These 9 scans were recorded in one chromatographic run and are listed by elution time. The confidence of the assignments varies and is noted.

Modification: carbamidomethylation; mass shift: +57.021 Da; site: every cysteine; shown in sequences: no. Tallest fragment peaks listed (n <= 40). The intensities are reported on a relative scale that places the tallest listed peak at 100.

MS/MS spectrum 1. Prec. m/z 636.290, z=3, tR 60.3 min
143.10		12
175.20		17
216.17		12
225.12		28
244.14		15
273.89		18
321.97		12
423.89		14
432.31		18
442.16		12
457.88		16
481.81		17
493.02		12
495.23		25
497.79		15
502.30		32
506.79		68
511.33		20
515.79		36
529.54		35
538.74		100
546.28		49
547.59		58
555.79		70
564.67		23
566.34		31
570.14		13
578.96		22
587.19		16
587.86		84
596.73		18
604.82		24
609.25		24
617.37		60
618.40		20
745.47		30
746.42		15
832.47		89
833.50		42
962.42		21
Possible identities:
1. SHNSS(+79.97)PTNGLSQANGTVR (confidence 65%)
2. SHNS(+79.97)SPTNGLSQANGTVR (confidence 20%)
From protein: Protein ECM21 (ECM21, P38167); Measured neutral mass: 1905.848 Da
Annotation under the best match:
175.20 y1
432.31 y4
546.28 y5
273.89 y5^2
617.37 y6
745.47 y7
832.47 y8
609.25 y12^2
225.12 b2
962.42 b9
481.81 b9^2
493.02 y10-H2O^2
495.23 b5-H3PO4
596.73 b12-H3PO4^2
618.40 y6 M+1
746.42 y7 M+1
833.50 y8 M+1

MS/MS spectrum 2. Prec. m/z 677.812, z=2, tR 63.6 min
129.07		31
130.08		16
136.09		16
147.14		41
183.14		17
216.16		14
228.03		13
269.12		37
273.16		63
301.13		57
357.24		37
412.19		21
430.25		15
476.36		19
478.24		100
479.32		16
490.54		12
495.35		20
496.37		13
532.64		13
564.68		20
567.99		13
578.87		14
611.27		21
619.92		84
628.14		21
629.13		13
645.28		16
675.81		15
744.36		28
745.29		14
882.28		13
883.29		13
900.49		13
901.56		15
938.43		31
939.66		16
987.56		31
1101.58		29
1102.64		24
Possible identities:
1. HYETNVSS(+79.97)PLK (confidence 85%)
2. HYETNVS(+79.97)SPLK (confidence 15%)
From protein: Serine/threonine-protein kinase BCK1/SLK1/SSP31 (BCK1, Q01389); Measured neutral mass: 1353.609 Da
Annotation under the best match:
147.14 y1
357.24 y3
611.27 y5
301.13 b2
430.25 b3
645.28 b5
744.36 b6
129.07 y1-H2O
412.19 b3-H2O
900.49 b8-H3PO4
273.16 a2
136.09 Y immonium
745.29 b6 M+1

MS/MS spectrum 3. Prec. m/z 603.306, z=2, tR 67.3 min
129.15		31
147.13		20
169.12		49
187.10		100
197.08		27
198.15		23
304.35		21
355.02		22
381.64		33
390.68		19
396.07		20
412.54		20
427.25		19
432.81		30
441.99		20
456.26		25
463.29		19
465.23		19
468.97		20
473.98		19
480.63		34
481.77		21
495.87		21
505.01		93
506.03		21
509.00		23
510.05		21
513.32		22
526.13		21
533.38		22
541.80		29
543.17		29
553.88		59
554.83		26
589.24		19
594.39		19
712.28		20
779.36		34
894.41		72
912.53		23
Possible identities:
1. VPVS(+79.97)SITSHAK (confidence 55%)
2. VPVSS(+79.97)ITSHAK (confidence 40%)
From protein: Signal transduction protein MDG1 (MDG1, P53885); Measured neutral mass: 1204.597 Da
Annotation under the best match:
147.13 y1
355.02 y3
441.99 y4
543.17 y5
197.08 b2
463.29 b4
129.15 y1-H2O
526.13 y5-NH3
169.12 a2
505.01 y9^2 or y10-H3PO4^2
594.39 precursor-H2O^2

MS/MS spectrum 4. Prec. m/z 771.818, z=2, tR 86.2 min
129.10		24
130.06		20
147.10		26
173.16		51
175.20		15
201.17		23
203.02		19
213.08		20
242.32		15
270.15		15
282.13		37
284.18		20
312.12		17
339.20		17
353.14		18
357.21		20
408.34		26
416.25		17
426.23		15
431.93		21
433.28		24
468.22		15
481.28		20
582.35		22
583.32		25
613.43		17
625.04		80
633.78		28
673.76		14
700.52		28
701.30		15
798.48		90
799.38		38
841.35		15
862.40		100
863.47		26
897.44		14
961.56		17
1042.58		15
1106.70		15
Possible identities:
1. SDS(+79.97)PDVPSM(+15.99)DQIR (confidence 85%)
From protein: Chromatin structure-remodeling complex protein RSC30 (RSC30, P38781); Measured neutral mass: 1541.621 Da
Annotation:
175.20 y1
416.25 y3
862.40 y7
431.93 y7^2
961.56 y8
481.28 y8^2
203.02 b2
582.35 b5
270.15 y2-H2O
583.32 b6-H3PO4
863.47 y7 M+1

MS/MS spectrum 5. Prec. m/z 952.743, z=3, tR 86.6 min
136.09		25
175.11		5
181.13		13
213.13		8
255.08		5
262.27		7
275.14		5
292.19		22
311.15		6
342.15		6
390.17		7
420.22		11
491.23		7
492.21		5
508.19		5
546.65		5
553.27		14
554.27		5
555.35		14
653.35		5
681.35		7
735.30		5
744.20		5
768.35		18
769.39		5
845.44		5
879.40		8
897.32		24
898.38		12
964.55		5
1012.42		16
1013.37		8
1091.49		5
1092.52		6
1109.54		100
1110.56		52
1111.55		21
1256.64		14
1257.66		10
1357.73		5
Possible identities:
1. YQQAQNQT(+79.97)GTQGNTFPDESQYQSR (confidence 45%)
2. YQQAQNQTGT(+79.97)QGNTFPDESQYQSR (confidence 40%)
3. YQQAQNQTGTQGNT(+79.97)FPDESQYQSR (confidence 10%)
From protein: Serine/threonine-protein kinase AKL1 (AKL1, P38080); Measured neutral mass: 2855.207 Da
Annotation under the best match:
175.11 y1
262.27 y2
390.17 y3
553.27 y4
681.35 y5
768.35 y6
897.32 y7
1012.42 y8
1109.54 y9
555.35 y9^2
1256.64 y10
1357.73 y11
292.19 b2
420.22 b3
491.23 b4
1091.49 y9-H2O
1092.52 y9-NH3
275.14 b2-NH3
136.09 Y immonium
554.27 y4 M+1
769.39 y6 M+1
898.38 y7 M+1
1110.56 y9 M+1
1257.66 y10 M+1

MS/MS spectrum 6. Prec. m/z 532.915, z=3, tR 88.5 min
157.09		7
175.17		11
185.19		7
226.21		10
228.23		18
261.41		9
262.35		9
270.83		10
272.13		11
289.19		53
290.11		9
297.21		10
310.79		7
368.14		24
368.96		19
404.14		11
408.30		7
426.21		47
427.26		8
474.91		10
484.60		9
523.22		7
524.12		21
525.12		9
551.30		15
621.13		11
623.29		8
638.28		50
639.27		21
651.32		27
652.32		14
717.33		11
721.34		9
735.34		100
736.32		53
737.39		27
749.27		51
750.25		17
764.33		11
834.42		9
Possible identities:
1. RAS(+79.97)EPQLPSFDNR (confidence 99%)
From protein: Uncharacterized protein YNR014W (YNR014W, P53719); Measured neutral mass: 1595.723 Da
Annotation:
175.17 y1
289.19 y2
404.14 y3
551.30 y4
638.28 y5
735.34 y6
368.14 y6^2
228.23 b2
749.27 b6
157.09 y1-H2O
272.13 y2-NH3
717.33 y6-H2O
297.21 b3-H3PO4
426.21 b4-H3PO4
523.22 b5-H3PO4
262.35 b5-H3PO4^2
651.32 b6-H3PO4
474.91 b9-H3PO4^2
524.12 b4 or b9^2
427.26 b4-H3PO4 M+1
639.27 y5 M+1
652.32 b6-H3PO4 M+1
736.32 y6 M+1
750.25 b6 M+1

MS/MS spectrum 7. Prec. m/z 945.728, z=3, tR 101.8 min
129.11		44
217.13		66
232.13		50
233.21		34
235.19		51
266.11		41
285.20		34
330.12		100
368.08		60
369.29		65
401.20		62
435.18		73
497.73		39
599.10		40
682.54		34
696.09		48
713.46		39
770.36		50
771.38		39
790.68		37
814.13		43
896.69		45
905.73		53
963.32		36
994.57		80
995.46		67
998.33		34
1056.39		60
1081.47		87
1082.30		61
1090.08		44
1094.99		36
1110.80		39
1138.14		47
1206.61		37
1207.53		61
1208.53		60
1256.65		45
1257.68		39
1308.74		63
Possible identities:
1. FSIIAGGS(+79.97)PSSS(+79.97)QEAFDSHGNTEHGR (confidence 15%)
2. FSIIAGGS(+79.97)PS(+79.97)SSQEAFDSHGNTEHGR (confidence 15%)
3. FSIIAGGS(+79.97)PSS(+79.97)SQEAFDSHGNTEHGR (confidence 15%)
4. FS(+79.97)IIAGGS(+79.97)PSSSQEAFDSHGNTEHGR (confidence 10%)
Measured neutral mass: 2834.162 Da
Annotation under the best match:
232.13 y2
369.29 y3
713.46 y6
770.36 y7
994.57 y9
1256.65 y11
235.19 b2
790.68 b15^2
217.13 b2-H2O
1257.68 y11 M+1

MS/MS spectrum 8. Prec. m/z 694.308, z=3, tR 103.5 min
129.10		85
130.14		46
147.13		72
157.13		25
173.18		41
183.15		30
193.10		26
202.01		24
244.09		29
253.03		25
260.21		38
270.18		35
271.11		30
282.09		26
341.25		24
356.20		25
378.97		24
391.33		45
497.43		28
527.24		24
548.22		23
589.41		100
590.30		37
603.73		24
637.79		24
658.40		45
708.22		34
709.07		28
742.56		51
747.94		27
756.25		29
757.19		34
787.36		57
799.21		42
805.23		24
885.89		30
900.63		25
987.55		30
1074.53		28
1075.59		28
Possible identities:
1. GGSSLS(+79.97)PDKSSLES(+79.97)PTMLK (confidence 65%)
2. GGSS(+79.97)LSPDKSSLES(+79.97)PTMLK (confidence 25%)
3. GGS(+79.97)SLSPDKSSLES(+79.97)PTMLK (confidence 5%)
From protein: Regulator of calcineurin 2 (RCN2, Q12044); Measured neutral mass: 2079.902 Da
Annotation under the best match:
147.13 y1
260.21 y2
391.33 y3
589.41 y5
756.25 y6
378.97 y6^2
757.19 y13^2
202.01 b3
129.10 y1-H2O
658.40 y6-H3PO4
787.36 y7-H3PO4
900.63 y8-H3PO4
1074.53 y10-H3PO4
747.94 y13-H2O^2
708.22 y12^2 or y13-H3PO4^2
590.30 y5 M+1

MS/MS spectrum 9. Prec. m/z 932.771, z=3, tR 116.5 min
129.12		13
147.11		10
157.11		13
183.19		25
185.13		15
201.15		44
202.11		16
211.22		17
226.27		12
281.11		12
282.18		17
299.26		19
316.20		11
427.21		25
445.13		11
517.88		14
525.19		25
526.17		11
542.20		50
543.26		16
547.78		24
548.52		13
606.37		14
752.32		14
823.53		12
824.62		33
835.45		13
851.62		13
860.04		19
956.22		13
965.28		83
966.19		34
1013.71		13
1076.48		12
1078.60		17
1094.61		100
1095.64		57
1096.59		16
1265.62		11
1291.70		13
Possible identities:
1. EVPSNQDPLAVSAS(+79.97)NLPEFDRDSTK (confidence 45%)
2. EVPSNQDPLAVS(+79.97)ASNLPEFDRDSTK (confidence 40%)
Measured neutral mass: 2795.291 Da
Annotation under the best match:
147.11 y1
606.37 y5
1094.61 y9
547.78 y9^2
129.12 y1-H2O
1076.48 y9-H2O
860.04 y16-H3PO4^2
211.22 b2-H2O
752.32 b7-H2O
201.15 a2
965.28 b18^2 or y17^2
1095.64 y9 M+1

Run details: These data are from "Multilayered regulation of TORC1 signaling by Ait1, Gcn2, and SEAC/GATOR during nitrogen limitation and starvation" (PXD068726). Material from Saccharomyces cerevisiae was analysed. Protease: trypsin. Note that the instrument was Orbitrap Fusion Lumos. Fragment tolerance: 0.5 m/z.